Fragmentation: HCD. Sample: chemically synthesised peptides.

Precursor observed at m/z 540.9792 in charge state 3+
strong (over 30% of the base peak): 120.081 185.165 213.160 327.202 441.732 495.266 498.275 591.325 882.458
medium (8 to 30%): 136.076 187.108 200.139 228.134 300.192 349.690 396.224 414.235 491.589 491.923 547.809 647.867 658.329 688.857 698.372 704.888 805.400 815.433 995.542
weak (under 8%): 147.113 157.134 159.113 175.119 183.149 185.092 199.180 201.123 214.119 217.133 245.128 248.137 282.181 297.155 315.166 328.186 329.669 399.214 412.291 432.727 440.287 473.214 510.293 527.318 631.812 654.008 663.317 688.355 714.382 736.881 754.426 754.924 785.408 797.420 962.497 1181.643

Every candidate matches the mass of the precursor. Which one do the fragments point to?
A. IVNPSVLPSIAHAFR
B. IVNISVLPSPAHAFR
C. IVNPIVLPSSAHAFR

Chosen: B (IVNISVLPSPAHAFR). Matched b and y ions per candidate: 6 for A, 18 for B and 7 for C.

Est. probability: 99%
Matched peaks: 120.081: imm(F), 159.113: int SV-CO, 175.119: y1, 185.092: int PS, 185.165: a2, 187.108: int SV, 200.139: int NI-CO, 201.123: int IS, 213.160: b2, 214.119: int VN, 228.134: int NI, 282.181: int ISV-H2O, 297.155: int NIS-H2O, 300.192: int ISV, 315.166: int NIS, 327.202: b3, 349.690: y6²⁺, 412.291: a4, 414.235: int VNIS, 432.727: y8-H2O²⁺, 440.287: b4, 441.732: y8²⁺, 498.275: y9²⁺, 510.293: b5-NH3, 527.318: b5, 547.809: y10²⁺, 591.325: y11²⁺, 647.867: y12²⁺, 698.372: y6, 704.888: y13²⁺, 754.426: y14²⁺, 754.924: y14²⁺+i, 785.408: y7, 882.458: y8, 995.542: y9, 1181.643: y11